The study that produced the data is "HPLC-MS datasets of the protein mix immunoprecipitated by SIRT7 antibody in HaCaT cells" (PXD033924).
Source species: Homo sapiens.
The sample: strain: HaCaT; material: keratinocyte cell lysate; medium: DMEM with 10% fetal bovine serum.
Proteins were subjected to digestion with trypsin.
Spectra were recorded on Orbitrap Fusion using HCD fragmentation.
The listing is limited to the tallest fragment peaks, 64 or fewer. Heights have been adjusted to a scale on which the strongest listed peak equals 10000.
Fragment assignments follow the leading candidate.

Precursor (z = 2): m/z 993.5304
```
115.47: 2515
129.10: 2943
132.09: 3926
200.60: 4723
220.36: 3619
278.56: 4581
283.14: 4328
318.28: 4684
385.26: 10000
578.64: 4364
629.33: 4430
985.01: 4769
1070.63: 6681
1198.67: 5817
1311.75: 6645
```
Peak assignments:
b_4-H2O: 283.14
y_3: 385.26
y_5: 629.33
precursor-NH3^2: 985.01
y_9: 1070.63
y_10: 1198.67
y_11: 1311.75
Leading candidate: AASASESALQTVIKEDLPR
Reliability: probable, 90%
Mods: none; Explained intensity: 58%; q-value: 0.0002; Order not shown by the fragments: A1-A8, T11-K14, E15-D16, L17-R19